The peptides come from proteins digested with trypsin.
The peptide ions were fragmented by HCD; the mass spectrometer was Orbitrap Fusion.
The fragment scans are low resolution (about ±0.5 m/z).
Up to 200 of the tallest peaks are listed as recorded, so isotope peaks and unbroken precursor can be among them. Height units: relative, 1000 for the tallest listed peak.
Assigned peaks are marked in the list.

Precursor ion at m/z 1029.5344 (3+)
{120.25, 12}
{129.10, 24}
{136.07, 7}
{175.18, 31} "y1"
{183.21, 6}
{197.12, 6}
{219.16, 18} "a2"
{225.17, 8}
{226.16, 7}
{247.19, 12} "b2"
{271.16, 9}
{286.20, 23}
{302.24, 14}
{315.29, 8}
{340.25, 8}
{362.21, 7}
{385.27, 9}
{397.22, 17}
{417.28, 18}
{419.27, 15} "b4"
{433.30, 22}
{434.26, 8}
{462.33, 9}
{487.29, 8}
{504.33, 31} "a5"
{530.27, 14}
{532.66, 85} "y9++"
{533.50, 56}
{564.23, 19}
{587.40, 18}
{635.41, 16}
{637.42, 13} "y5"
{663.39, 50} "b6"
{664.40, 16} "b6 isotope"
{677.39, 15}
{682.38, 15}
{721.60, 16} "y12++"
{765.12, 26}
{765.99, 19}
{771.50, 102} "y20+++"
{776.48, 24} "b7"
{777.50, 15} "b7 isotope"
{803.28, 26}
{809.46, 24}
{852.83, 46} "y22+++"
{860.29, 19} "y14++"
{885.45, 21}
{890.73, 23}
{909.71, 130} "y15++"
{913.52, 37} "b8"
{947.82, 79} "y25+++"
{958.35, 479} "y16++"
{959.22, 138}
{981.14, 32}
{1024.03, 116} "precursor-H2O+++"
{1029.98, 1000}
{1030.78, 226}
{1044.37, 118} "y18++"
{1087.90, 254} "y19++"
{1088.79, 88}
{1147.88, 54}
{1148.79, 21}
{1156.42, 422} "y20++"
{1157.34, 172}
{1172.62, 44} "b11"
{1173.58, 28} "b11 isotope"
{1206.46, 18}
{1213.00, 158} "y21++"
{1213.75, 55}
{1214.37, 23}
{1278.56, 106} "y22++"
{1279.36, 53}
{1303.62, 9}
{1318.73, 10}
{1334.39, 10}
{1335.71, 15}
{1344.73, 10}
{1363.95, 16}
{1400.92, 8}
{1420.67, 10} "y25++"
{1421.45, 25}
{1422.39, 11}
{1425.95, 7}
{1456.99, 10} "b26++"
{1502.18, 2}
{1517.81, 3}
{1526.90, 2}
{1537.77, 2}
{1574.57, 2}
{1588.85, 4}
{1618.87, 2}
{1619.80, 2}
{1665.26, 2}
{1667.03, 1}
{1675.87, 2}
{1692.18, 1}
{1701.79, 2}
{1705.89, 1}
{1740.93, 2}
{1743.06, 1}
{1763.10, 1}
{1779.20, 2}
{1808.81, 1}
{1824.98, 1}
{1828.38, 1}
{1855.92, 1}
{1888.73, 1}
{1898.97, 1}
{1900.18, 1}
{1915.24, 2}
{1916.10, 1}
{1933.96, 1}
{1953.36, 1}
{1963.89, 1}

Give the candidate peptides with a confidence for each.
FVDGLMIHSGDPVNYYVDTAVRHVLLR [secure]

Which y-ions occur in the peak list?
y1, y5, y9, y12, y14, y15, y16, y18, y19, y20, y21, y22 and y25.

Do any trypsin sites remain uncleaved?
Yes, 1: after R22.

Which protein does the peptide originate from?
Small ribosomal subunit protein uS3 (RPS3, P23396), residues 152 to 178.